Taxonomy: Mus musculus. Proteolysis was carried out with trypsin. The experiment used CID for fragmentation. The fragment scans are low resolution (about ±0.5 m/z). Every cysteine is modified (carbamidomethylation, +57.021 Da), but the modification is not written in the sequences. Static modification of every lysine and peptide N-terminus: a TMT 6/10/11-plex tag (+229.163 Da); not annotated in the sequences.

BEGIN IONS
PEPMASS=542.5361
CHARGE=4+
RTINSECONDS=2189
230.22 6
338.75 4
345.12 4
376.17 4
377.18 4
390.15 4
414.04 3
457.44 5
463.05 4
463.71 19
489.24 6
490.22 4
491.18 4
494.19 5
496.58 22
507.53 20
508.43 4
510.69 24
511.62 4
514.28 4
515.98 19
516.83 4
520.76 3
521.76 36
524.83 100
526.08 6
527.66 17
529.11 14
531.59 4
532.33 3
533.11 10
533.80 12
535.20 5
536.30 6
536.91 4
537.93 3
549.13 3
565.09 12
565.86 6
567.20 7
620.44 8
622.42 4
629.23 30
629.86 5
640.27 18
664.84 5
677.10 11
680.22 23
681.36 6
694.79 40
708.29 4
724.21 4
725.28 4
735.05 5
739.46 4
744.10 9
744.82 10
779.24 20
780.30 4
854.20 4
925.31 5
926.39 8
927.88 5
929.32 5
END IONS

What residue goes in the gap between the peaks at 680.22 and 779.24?
A difference of 99.02 is observed; it matches valine (V), residue mass 99.07.

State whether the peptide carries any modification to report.
No, there is none to report.

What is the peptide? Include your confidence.
YSSIVMQDTKDEHR (confidence 99%)

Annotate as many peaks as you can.
463.71: y9^3+, 496.58: y10^3+, 510.69: b7-H2O^2+, 549.13: b3-H2O, 565.09: y7^2+, 567.20: b3, 620.44: y8-H2O^2+, 629.23: y8^2+, 680.22: b4, 681.36: b4 isotope, 694.79: y9^2+, 744.82: y10^2+, 779.24: b5, 780.30: b5 isotope

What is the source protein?
Armadillo-like helical domain-containing protein 3 (Armh3, Q6PD19), residues 374 to 387.

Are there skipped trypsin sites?
Cleavage was missed after K10, for a total of 1.

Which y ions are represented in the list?
y7, y8, y9 and y10.